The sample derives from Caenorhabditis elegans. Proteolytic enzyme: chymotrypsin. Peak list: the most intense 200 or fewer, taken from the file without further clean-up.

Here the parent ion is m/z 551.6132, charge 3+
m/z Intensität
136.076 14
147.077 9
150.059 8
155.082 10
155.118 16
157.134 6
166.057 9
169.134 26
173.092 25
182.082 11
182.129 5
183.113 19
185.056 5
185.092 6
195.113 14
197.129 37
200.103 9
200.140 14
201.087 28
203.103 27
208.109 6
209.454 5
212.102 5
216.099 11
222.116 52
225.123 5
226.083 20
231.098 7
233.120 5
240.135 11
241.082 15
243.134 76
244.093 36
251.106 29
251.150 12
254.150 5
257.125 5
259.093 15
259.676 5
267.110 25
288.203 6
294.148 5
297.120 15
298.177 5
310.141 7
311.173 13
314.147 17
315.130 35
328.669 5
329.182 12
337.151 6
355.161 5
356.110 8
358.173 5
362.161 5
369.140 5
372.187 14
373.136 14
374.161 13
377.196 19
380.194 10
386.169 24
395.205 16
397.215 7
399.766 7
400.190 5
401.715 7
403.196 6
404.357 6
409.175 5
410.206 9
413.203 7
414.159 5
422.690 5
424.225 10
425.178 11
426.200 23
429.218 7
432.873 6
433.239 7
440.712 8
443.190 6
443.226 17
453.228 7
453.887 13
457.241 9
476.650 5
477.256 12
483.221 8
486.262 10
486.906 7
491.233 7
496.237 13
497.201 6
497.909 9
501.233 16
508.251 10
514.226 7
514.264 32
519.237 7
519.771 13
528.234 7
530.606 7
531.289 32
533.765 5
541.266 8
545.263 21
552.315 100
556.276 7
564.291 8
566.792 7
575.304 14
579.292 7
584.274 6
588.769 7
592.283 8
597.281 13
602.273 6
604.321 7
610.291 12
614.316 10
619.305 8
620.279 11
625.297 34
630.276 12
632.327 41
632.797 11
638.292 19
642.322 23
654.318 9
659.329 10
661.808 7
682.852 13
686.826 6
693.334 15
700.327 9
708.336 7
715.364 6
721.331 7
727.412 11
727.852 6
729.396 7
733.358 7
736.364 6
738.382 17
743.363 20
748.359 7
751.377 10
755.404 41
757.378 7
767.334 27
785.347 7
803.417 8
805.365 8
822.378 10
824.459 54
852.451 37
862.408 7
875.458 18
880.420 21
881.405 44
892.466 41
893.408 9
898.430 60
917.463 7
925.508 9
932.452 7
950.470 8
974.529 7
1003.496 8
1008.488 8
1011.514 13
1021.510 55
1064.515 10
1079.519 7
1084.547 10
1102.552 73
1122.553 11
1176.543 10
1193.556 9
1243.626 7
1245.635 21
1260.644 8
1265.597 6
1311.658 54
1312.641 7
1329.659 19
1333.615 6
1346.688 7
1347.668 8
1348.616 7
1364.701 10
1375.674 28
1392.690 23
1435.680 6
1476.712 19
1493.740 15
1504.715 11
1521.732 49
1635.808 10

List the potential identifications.
KAENAQLHEKNEEL [99%]

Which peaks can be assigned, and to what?
y_2-H2O = 243.134, y_7 = 898.430, b_9 = 1021.510, b_4^2+ = 222.116, b_13 = 1521.732, y_7-NH3 = 881.405, y_5 = 632.327, b_7 = 755.404, b_8 = 892.466, EN internal = 244.093, AEN internal = 315.130, b_6-NH3 = 625.297, b_5 = 514.264, AE internal = 201.087, b_12-NH3 = 1375.674, AE-CO internal = 173.092, HE internal = 267.110, AENA internal = 386.169, b_6 = 642.322, b_12 = 1392.690, b_4-NH3 = 426.200, b_11-H2O = 1245.635, y_7-H2O = 880.420, y_6-H2O = 743.363, EN-H2O internal = 226.083, b_2-NH3 = 183.113, HEK-H2O internal = 377.196, b_4 = 443.226, b_7-NH3 = 738.382, NAQ internal = 314.147, EKNE internal = 501.233, HEK internal = 395.205, AEN-H2O internal = 297.120, EE-H2O internal = 241.082, a_13 = 1493.740, EE internal = 259.093, b_2 = 200.140, b_10^2+ = 575.304, y_6-H2O^2+ = 372.187, NEE internal = 373.136, b_3-H2O = 311.173, y_8 = 1011.514, LH internal = 251.150, b_3 = 329.182, a_7 = 727.412, y_9-NH3 = 1122.553, b_13-NH3 = 1504.715, EN-CO internal = 216.099, QLHE internal = 508.251, a_12 = 1364.701, LHE internal = 380.194, y_5-H2O = 614.316, y_11-NH3^2+ = 654.318, AQ internal = 200.103, b_9-H2O = 1003.496, y_7-H2O^2+ = 440.712, EE-CO internal = 231.098, b_10-NH3^2+ = 566.792, ENAQ internal = 443.190, y_12-H2O = 1435.680, b_2-H2O = 182.129

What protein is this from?
Ribosome-binding protein 1 (tcc-1, Q9GRZ9), residues 522 to 535.

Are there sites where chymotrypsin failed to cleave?
1 (after L7).